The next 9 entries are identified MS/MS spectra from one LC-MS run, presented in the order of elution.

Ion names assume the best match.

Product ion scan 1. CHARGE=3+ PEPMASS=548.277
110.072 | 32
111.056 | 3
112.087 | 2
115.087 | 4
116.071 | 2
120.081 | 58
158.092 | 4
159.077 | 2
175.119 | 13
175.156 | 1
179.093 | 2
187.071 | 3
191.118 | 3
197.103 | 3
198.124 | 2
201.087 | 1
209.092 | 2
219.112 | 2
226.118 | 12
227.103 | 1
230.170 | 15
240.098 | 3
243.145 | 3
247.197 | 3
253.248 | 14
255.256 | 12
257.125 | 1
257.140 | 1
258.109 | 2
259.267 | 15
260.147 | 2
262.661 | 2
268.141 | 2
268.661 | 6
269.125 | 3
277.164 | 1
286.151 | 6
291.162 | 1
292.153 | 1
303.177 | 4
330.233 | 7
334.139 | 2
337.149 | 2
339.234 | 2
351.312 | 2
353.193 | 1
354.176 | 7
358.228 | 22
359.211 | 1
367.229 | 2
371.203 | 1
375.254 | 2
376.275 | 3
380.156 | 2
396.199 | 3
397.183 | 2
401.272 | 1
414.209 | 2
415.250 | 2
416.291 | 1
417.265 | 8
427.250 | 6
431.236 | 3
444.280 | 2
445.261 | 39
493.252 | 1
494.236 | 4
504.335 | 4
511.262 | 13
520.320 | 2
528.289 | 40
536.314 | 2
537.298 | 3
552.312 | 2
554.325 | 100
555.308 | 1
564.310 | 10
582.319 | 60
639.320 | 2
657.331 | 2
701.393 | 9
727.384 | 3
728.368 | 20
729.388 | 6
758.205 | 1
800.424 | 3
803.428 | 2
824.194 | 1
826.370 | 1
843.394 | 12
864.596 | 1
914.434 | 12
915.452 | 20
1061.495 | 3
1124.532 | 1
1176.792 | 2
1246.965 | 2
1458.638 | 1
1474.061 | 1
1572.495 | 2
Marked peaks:
m/z 175.12: y1
m/z 303.18: y2
m/z 431.24: y3
m/z 528.29: y4
m/z 657.33: y5
m/z 728.37: y6
m/z 843.39: y7
m/z 914.43: y8
m/z 1061.50: y9
m/z 358.23: b1
m/z 445.26: b2
m/z 582.32: b3
m/z 729.39: b4
m/z 800.42: b5
m/z 915.45: b6
m/z 158.09: y1-NH3
m/z 286.15: y2-NH3
m/z 414.21: y3-NH3
m/z 511.26: y4-NH3
m/z 826.37: y7-NH3
m/z 427.25: b2-H2O
m/z 564.31: b3-H2O
m/z 330.23: a1
m/z 417.27: a2
m/z 554.33: a3
m/z 701.39: a4
m/z 159.08: int(AD-CO)
m/z 187.07: int(AD)
m/z 191.12: int(FA-CO)
m/z 198.12: int(PQ-CO)
m/z 201.09: int(AQ[Deamidated])
m/z 219.11: int(FA)
m/z 226.12: int(PQ)
m/z 227.10: int(Q[Deamidated]P)
m/z 257.13: int(QQ)
m/z 258.11: int(ADA)
m/z 334.14: int(FAD)
m/z 354.18: int(PQQ)
m/z 110.07: immonium H
m/z 112.09: immonium R-NH3
m/z 120.08: immonium F
m/z 230.17: cleaved tag
Candidate peptides:
* [TMT6plex]-QSHFADAQ[Deamidated]PQQR: confident, 99%

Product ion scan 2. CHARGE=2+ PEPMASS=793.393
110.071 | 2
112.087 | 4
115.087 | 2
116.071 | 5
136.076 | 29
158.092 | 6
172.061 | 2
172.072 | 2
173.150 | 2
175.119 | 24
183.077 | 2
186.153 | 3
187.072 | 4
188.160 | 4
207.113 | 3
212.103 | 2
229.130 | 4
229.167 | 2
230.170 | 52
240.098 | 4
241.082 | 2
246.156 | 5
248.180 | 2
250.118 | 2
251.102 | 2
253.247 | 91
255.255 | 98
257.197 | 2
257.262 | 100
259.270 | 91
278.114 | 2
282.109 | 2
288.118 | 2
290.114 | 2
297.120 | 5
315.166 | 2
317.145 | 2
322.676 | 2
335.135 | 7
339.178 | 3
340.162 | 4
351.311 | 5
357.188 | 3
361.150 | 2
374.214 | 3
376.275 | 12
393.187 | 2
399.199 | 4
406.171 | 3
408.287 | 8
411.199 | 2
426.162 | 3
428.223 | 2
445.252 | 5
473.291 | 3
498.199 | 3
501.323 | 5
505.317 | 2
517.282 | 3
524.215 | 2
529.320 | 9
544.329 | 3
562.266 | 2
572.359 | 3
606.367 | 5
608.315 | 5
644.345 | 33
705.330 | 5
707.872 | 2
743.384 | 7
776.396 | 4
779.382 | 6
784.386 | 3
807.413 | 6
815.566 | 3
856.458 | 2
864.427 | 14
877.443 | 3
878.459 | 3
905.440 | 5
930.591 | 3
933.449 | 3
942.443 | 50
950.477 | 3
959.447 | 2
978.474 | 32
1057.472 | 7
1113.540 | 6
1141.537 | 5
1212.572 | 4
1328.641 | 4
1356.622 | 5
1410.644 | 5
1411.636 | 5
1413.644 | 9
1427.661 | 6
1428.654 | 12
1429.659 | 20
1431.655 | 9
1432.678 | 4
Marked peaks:
m/z 175.12: y1
m/z 246.16: y2
m/z 374.21: y3
m/z 445.25: y4
m/z 608.32: y5
m/z 779.38: y7
m/z 942.44: y8
m/z 1057.47: y9
m/z 529.32: b2
m/z 644.35: b3
m/z 807.41: b4
m/z 864.43: b5
m/z 978.47: b6
m/z 1141.54: b7
m/z 1212.57: b8
m/z 158.09: y1-NH3
m/z 229.13: y2-NH3
m/z 357.19: y3-NH3
m/z 428.22: y4-NH3
m/z 705.33: y6-NH3
m/z 562.27: b7-H2O++
m/z 501.32: a2
m/z 950.48: a6
m/z 1113.54: a7
m/z 784.39: parent-H2O++
m/z 335.14: int(YGN)
m/z 406.17: int(GNYA)
m/z 498.20: int(YGNY)
m/z 112.09: immonium R-NH3
m/z 136.08: immonium Y
m/z 230.17: cleaved tag
Candidate peptides:
* [TMT6plex]-AK[Succinyl]DYGNYAQAR: probable, 90%

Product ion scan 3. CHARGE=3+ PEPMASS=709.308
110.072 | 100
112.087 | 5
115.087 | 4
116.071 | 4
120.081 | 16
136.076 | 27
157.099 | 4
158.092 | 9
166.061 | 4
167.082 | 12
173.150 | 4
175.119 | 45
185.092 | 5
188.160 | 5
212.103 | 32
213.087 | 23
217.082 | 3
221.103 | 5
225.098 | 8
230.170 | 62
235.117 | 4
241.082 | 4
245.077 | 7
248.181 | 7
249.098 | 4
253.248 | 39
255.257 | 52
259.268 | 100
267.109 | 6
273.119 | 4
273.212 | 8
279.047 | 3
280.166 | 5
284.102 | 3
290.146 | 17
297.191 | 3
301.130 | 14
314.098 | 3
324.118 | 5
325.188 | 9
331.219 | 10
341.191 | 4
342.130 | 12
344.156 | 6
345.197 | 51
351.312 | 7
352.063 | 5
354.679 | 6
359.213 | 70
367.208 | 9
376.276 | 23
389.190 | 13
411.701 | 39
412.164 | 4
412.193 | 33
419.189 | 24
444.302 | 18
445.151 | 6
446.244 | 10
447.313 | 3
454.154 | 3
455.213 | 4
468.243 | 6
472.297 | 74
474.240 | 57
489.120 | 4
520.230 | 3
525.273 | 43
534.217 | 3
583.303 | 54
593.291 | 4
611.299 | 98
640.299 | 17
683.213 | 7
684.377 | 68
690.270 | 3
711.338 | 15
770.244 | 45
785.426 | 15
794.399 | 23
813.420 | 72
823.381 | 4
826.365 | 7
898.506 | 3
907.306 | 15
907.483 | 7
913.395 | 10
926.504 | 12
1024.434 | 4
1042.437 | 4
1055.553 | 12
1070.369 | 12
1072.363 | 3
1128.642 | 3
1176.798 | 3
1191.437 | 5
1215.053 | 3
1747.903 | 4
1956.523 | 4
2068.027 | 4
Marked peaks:
m/z 175.12: y1
m/z 290.15: y2
m/z 419.19: y3
m/z 534.22: y4
m/z 683.21: y5
m/z 770.24: y6
m/z 907.31: y7
m/z 454.15: y7++
m/z 1070.37: y8
m/z 359.21: b1
m/z 472.30: b2
m/z 684.38: b4
m/z 813.42: b5
m/z 926.50: b6
m/z 1055.55: b7
m/z 158.09: y1-NH3
m/z 273.12: y2-NH3
m/z 445.15: y7-H2O++
m/z 331.22: a1
m/z 444.30: a2
m/z 785.43: a5
m/z 898.51: a6
m/z 324.12: int(PDE-H2O)
m/z 342.13: int(PDE)
m/z 352.06: int(SC[+45.9877]D)
m/z 455.21: int(IPDE)
m/z 489.12: int(HSC[+45.9877]D)
m/z 110.07: immonium H
m/z 112.09: immonium R-NH3
m/z 136.08: immonium Y
m/z 230.17: cleaved tag
Candidate peptides:
* [+229.1629]-EIPDEIEYHSC[+45.9877]DEDR selected as M+1: probable, 90%

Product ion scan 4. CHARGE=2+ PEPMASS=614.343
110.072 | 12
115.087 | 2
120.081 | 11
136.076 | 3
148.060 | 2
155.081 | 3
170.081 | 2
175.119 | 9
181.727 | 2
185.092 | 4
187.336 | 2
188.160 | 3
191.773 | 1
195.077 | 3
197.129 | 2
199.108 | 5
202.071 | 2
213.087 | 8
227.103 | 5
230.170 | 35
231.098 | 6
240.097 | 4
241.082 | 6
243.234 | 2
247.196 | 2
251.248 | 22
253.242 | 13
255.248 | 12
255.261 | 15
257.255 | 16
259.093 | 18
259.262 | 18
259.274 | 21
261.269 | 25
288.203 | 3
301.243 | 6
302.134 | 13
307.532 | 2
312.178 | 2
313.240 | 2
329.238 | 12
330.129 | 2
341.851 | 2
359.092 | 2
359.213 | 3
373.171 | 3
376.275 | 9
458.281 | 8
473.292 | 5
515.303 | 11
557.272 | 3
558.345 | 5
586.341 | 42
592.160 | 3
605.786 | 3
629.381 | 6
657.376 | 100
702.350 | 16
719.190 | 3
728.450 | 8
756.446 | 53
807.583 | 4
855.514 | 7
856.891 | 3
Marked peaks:
m/z 148.06: y1
m/z 231.10: y2
m/z 302.13: y3
m/z 373.17: y4
m/z 329.24: b1
m/z 458.28: b2
m/z 515.30: b3
m/z 586.34: b4
m/z 657.38: b5
m/z 756.45: b6
m/z 855.51: b7
m/z 213.09: y2-H2O
m/z 301.24: a1
m/z 558.35: a4
m/z 629.38: a5
m/z 728.45: a6
m/z 155.08: int(AT[Dehydrated])
m/z 230.17: cleaved tag
Candidate peptides:
* [TMT6plex]-VEGAAVVAAT[Dehydrated]E: probable, 85%
* [TMT6plex]-VEGAAVVAATE[Dehydrated]: unlikely, 5%
Localization is not certain.

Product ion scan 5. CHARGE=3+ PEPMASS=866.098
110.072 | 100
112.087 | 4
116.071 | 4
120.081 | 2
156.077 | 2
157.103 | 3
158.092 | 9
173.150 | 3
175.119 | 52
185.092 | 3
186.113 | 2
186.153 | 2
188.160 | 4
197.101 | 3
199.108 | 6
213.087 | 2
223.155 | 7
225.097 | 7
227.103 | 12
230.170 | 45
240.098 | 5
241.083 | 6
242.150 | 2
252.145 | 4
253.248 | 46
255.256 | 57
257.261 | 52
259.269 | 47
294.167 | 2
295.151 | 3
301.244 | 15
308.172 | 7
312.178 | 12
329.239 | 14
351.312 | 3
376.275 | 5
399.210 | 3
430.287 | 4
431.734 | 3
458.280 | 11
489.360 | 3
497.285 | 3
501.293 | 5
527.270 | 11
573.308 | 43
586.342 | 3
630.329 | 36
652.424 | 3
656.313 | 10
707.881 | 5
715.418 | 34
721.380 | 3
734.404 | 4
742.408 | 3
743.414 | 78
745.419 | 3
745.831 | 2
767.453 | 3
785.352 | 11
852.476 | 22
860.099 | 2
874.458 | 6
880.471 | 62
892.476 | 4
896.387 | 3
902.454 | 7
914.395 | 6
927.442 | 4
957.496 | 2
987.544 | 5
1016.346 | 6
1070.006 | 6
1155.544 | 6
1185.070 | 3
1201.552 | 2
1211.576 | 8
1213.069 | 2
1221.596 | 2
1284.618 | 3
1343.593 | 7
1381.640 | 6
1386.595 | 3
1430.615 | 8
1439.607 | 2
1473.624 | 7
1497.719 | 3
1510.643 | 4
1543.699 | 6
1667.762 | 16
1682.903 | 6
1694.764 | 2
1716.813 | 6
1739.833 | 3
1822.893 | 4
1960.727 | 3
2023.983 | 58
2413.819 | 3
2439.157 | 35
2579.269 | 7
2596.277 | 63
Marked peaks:
m/z 175.12: y1
m/z 312.18: y2
m/z 399.21: y3
m/z 527.27: y4
m/z 656.31: y5
m/z 785.35: y6
m/z 914.40: y7
m/z 1155.54: y9
m/z 745.83: y12++
m/z 1716.81: y14
m/z 927.44: y15++
m/z 2023.98: y17
m/z 1070.01: y18++
m/z 329.24: b1
m/z 458.28: b2
m/z 573.31: b3
m/z 630.33: b4
m/z 743.41: b5
m/z 880.47: b6
m/z 497.29: b7++
m/z 721.38: b11++
m/z 1682.90: b13
m/z 1211.58: b19++
m/z 158.09: y1-NH3
m/z 294.17: y2-H2O
m/z 295.15: y2-NH3
m/z 896.39: y7-H2O
m/z 1386.60: y11-NH3
m/z 1473.62: y12-NH3
m/z 431.73: b6-H2O++
m/z 301.24: a1
m/z 430.29: a2
m/z 715.42: a5
m/z 852.48: a6
m/z 860.10: parent-H2O+++
m/z 2596.28: parent
m/z 185.09: int(SP)
m/z 225.10: int(SH)
m/z 242.15: int(LQ)
m/z 308.17: int(GLH)
m/z 110.07: immonium H
m/z 112.09: immonium R-NH3
m/z 230.17: cleaved tag
Candidate peptides:
* [TMT6plex]-VEDGLHIISPELQEEEQSHR, carrying a sodium ion in place of a proton (+21.982 Da) at an undetermined site: probable, 90%

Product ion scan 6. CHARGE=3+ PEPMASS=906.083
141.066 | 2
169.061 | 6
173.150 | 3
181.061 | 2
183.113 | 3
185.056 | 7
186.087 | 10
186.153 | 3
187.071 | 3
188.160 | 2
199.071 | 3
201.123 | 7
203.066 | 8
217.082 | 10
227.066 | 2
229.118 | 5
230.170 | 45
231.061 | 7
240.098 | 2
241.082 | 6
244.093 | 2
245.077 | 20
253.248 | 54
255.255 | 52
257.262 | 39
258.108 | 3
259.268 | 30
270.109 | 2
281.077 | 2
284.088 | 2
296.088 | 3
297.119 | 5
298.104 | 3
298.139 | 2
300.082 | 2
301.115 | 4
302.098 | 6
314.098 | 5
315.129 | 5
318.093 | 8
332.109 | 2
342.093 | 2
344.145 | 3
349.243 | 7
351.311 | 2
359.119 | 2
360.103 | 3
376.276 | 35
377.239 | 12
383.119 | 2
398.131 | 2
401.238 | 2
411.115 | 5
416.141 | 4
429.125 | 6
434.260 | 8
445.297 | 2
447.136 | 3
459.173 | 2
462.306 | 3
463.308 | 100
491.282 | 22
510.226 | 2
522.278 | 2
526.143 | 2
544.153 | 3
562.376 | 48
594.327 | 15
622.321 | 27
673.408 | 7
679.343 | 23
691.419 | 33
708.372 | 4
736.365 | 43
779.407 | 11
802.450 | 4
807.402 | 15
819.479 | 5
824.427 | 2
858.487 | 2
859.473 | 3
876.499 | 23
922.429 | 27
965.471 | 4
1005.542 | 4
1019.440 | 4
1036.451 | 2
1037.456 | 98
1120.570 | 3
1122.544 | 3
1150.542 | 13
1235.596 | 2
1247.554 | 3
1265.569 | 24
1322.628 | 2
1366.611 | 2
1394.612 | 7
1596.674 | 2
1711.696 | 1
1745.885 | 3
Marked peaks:
m/z 376.28: y1
m/z 463.31: y2
m/z 562.38: y3
m/z 691.42: y4
m/z 819.48: y5
m/z 876.50: y6
m/z 1005.54: y7
m/z 1120.57: y8
m/z 1235.60: y9
m/z 1322.63: y10
m/z 377.24: b1
m/z 434.26: b2
m/z 491.28: b3
m/z 622.32: b4
m/z 679.34: b5
m/z 736.37: b6
m/z 807.40: b7
m/z 922.43: b8
m/z 1037.46: b9
m/z 1150.54: b10
m/z 1265.57: b11
m/z 1394.61: b12
m/z 1596.67: b14
m/z 1711.70: b15
m/z 445.30: y2-H2O
m/z 673.41: y4-H2O
m/z 802.45: y5-NH3
m/z 401.24: y5-H2O++
m/z 858.49: y6-H2O
m/z 859.47: y6-NH3
m/z 1247.55: b11-H2O
m/z 349.24: a1
m/z 594.33: a4
m/z 708.37: a6
m/z 779.41: a7
m/z 1122.54: a10
m/z 1366.61: a12
m/z 185.06: int(SD-H2O)
m/z 186.09: int(GQ)
m/z 187.07: int(AD)
m/z 199.07: int(ES-H2O)
m/z 201.12: int(DI-CO)
m/z 203.07: int(SD)
m/z 217.08: int(ES)
m/z 227.07: int(DE-H2O)
m/z 229.12: int(DI)
m/z 231.06: int(DD)
m/z 240.10: int(QE-H2O)
m/z 244.09: int(GAD)
m/z 245.08: int(DE)
m/z 258.11: int(QE)
m/z 297.12: int(EGQ-H2O)
m/z 300.08: int(SDD-H2O)
m/z 301.12: int(GGAD)
m/z 302.10: int(ADD)
m/z 314.10: int(DES-H2O)
m/z 315.13: int(EGQ)
m/z 318.09: int(SDD)
m/z 332.11: int(DES)
m/z 342.09: int(DDE-H2O)
m/z 344.15: int(DDI)
m/z 359.12: int(GADD)
m/z 360.10: int(DDE)
m/z 447.14: int(DESD)
m/z 459.17: int(DDID)
m/z 230.17: cleaved tag
Candidate peptides:
* [TMT6plex]-FGGMGGADDIDESDDEGQEVSK[TMT6plex]: confident, 99%

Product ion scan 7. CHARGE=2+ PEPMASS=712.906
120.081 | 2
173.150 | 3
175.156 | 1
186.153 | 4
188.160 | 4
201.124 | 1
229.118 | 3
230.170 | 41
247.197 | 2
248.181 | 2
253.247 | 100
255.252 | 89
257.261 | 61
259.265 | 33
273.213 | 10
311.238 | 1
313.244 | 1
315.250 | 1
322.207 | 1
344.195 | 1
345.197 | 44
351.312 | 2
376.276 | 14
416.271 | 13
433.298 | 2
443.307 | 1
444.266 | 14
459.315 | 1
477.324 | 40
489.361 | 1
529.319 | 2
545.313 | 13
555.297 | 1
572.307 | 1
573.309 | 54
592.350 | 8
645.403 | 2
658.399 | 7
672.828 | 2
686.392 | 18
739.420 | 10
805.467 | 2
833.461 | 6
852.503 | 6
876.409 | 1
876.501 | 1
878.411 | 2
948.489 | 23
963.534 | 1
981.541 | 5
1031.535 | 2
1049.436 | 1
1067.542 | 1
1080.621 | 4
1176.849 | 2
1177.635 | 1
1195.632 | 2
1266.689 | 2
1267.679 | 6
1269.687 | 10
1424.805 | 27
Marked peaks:
m/z 376.28: y1
m/z 592.35: y3
m/z 739.42: y4
m/z 852.50: y5
m/z 1080.62: y7
m/z 345.20: b1
m/z 573.31: b3
m/z 686.39: b4
m/z 833.46: b5
m/z 555.30: b3-H2O
m/z 1031.54: b7-H2O
m/z 545.31: a3
m/z 658.40: a4
m/z 805.47: a5
m/z 1424.81: parent
m/z 120.08: immonium F
m/z 230.17: cleaved tag
Candidate peptides:
* [TMT6plex]-DIDLFESK[TMT6plex]: probable, 95%

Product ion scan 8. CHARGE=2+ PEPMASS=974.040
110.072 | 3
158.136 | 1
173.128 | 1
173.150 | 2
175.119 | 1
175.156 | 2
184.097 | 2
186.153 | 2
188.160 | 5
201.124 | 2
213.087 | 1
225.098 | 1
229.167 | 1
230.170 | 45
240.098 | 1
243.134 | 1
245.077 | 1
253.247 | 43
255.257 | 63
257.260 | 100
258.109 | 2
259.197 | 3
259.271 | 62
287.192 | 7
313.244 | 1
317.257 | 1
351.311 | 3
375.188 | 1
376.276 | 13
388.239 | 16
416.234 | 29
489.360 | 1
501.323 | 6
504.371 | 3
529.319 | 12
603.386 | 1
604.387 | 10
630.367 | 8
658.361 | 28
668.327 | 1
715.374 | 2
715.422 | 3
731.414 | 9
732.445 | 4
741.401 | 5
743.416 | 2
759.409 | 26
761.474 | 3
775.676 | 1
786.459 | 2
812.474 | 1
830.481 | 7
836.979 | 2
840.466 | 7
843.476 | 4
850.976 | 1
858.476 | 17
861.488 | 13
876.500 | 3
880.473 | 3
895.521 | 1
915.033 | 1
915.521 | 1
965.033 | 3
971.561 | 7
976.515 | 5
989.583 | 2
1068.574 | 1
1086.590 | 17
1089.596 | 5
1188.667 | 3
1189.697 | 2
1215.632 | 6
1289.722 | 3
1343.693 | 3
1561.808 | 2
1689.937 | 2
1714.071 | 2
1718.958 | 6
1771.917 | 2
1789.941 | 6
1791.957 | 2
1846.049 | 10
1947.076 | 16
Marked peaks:
m/z 376.28: y1
m/z 604.39: y2
m/z 732.45: y3
m/z 861.49: y4
m/z 976.52: y5
m/z 1089.60: y6
m/z 1188.67: y7
m/z 1289.72: y8
m/z 287.19: b1
m/z 416.23: b2
m/z 529.32: b3
m/z 658.36: b4
m/z 759.41: b5
m/z 858.48: b6
m/z 971.56: b7
m/z 1086.59: b8
m/z 1215.63: b9
m/z 1343.69: b10
m/z 715.42: y3-NH3
m/z 843.48: y4-H2O
m/z 741.40: b5-H2O
m/z 840.47: b6-H2O
m/z 1068.57: b8-H2O
m/z 259.20: a1
m/z 388.24: a2
m/z 501.32: a3
m/z 630.37: a4
m/z 731.41: a5
m/z 830.48: a6
m/z 965.03: parent-H2O++
m/z 1947.08: parent
m/z 230.17: cleaved tag
Candidate peptides:
* [TMT6plex]-GELETVLDEQK[Succinyl]K[TMT6plex]: probable, 90%

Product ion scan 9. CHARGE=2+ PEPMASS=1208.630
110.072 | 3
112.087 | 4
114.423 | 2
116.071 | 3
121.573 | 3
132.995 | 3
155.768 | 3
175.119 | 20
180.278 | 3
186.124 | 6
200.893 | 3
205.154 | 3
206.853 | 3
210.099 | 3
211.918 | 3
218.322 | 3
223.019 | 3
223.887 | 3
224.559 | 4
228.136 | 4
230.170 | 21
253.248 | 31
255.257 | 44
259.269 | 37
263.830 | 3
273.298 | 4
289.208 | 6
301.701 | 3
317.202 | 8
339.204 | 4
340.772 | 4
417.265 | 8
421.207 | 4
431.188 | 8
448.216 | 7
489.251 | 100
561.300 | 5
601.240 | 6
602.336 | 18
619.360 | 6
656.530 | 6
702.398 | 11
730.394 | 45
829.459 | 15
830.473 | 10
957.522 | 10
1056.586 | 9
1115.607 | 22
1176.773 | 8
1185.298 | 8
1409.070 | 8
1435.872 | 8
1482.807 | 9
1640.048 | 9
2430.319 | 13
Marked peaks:
m/z 175.12: y1
m/z 448.22: y4
m/z 561.30: y5
m/z 1115.61: y10
m/z 317.20: b1
m/z 489.25: b3
m/z 602.34: b4
m/z 730.39: b5
m/z 829.46: b6
m/z 957.52: b7
m/z 1056.59: b8
m/z 431.19: y4-NH3
m/z 289.21: a1
m/z 702.40: a5
m/z 228.14: int(QV)
m/z 112.09: immonium R-NH3
m/z 230.17: cleaved tag
Candidate peptides:
* [TMT6plex]-SGDIQVQVEDENVLVISGER selected as M+1: confident, 99%

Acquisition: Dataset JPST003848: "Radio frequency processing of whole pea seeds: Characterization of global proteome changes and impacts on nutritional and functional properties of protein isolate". Sample species: Lathyrus oleraceus subsp. oleraceus. The sample: material: seed protein isolate. The protein sample was treated with trypsin for digestion. Acquisition was done on Q Exactive.